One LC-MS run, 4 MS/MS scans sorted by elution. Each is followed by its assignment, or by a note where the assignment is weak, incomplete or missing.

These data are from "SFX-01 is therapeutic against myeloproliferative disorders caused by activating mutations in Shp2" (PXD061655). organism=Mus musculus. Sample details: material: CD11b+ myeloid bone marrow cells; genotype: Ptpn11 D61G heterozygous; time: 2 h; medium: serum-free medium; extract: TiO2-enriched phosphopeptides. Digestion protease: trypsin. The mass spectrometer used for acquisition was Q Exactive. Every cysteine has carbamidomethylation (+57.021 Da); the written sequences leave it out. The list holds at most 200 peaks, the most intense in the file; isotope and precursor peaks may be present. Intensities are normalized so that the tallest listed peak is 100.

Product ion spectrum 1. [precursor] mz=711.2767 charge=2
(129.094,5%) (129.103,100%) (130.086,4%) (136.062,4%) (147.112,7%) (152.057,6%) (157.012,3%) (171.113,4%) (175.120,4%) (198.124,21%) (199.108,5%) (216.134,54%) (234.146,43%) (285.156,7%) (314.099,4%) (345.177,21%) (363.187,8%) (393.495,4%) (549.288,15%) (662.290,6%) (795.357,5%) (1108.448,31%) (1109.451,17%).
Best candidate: SKS(ph)EDMDSVESK
Posterior probability: 0.95
Explained peaks:
y1-H2O 129.103
y1-NH3 130.086
y1 147.112
b2-H2O 198.124
b2-NH3 199.108
b2 216.134
y2 234.146
b3-H3PO4 285.156
y3-H2O 345.177
y3 363.187
y5 549.288
parent-H3PO4^2 662.290
y7 795.357
y10-H3PO4 1108.448
y10-H3PO4 13C 1109.451

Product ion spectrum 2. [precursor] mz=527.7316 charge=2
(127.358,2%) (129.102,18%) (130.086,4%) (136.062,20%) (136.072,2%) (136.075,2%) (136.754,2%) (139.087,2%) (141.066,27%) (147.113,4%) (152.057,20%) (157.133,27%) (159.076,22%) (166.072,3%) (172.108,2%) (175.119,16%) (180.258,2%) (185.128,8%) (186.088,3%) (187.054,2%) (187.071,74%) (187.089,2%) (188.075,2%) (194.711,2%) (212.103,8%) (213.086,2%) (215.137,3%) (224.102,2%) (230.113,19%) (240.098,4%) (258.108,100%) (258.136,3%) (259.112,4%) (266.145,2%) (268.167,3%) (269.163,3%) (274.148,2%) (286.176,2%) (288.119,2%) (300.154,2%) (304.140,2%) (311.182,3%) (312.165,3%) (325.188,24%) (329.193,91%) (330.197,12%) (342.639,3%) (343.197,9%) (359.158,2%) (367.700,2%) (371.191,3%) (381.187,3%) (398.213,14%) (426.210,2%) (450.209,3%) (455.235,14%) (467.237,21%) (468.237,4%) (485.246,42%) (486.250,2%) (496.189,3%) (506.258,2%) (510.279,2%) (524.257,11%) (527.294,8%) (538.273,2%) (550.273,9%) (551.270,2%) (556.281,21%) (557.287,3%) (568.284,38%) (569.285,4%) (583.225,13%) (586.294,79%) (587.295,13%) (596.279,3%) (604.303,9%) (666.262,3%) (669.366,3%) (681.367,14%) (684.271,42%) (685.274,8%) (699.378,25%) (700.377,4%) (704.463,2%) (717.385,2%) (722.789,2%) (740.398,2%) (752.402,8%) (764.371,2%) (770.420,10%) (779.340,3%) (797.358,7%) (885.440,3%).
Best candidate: ADALTSS(ph)PGR
Posterior probability: 0.99
Explained peaks:
internal AL-CO 157.133
a2 159.076
y1 175.119
internal AL 185.128
b2 187.071
b2 13C 188.075
internal LT 215.137
a3 230.113
b3-H2O 240.098
b3 258.108
b3 13C 259.112
internal ALT-H2O 268.167
internal ALT 286.176
internal DAL 300.154
y3-H2O 311.182
y3-NH3 312.165
y3 329.193
y3 13C 330.197
y6^2 342.639
a4 343.197
b4 371.191
y4-H3PO4 398.213
y5-H3PO4 485.246
y5-H3PO4 13C 486.250
y4 496.189
y5 583.225
y6-H3PO4 586.294
y6-H3PO4 13C 587.295
y6-H2O 666.262
y6 684.271
y6 13C 685.274
y7-H3PO4 699.378
y7-H3PO4 13C 700.377
y8-H3PO4 770.420
y7-H2O 779.340
y7 797.358
y9-H3PO4 885.440

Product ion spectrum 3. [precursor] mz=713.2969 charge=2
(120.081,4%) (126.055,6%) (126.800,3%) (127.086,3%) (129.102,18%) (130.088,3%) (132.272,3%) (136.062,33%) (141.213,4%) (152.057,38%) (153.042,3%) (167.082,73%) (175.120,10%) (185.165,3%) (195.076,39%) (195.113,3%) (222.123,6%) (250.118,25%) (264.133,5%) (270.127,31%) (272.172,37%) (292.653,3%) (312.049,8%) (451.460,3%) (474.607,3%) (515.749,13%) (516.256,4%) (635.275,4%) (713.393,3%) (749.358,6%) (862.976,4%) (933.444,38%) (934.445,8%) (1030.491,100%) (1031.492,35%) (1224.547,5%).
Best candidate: MS(ph)PPPSSFNEPR
Posterior probability: 0.90
Explained peaks:
imm F 120.081
y1 175.120
y2 272.172
y9^2 515.749
y6 749.358
y8 933.444
y8 13C 934.445
y9 1030.491
y9 13C 1031.492

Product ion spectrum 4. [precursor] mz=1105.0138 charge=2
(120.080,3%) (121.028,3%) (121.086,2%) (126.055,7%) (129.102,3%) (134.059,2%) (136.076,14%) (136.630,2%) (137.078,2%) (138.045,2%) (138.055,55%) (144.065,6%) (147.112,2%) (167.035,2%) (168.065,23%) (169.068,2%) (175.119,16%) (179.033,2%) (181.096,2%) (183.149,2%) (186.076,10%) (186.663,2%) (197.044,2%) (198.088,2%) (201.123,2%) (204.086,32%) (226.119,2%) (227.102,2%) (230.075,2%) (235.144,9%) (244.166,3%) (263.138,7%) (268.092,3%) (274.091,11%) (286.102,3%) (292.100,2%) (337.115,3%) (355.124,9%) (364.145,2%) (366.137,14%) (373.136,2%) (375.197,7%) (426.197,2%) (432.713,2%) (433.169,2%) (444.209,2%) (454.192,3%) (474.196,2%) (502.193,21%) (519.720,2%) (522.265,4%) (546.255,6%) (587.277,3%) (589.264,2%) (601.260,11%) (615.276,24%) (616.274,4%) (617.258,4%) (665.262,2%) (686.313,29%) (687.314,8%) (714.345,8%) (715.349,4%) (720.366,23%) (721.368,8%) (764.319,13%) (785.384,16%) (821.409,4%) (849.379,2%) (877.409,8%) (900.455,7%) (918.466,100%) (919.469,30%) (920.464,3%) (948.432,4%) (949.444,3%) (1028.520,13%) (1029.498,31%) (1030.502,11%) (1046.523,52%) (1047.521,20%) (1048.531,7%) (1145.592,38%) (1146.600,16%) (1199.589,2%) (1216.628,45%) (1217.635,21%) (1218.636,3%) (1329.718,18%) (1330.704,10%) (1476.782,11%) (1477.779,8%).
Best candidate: VYSSS(ph)EFLAVQPTPTFAER
Posterior probability: 0.40
Close rivals: VYSS(ph)SEFLAVQPTPTFAER - 0.30; VYS(ph)SSEFLAVQPTPTFAER - 0.25
Explained peaks (best match):
imm F 120.080
imm Y 136.076
imm Y 13C 137.078
y1 175.119
internal QP 226.119
a2 235.144
b2 263.138
y3 375.197
y4 522.265
internal PTFAE 546.255
y6 720.366
y6 13C 721.368
y7 821.409
y8-H2O 900.455
y8 918.466
y8 13C 919.469
y9-H2O 1028.520
y9-NH3 1029.498
y9-NH3 13C 1030.502
y9 1046.523
y9 13C 1047.521
y9 13C2 1048.531
y10 1145.592
y10 13C 1146.600
y11 1216.628
y11 13C 1217.635
y11 13C2 1218.636
y12 1329.718
y13 1476.782
y13 13C 1477.779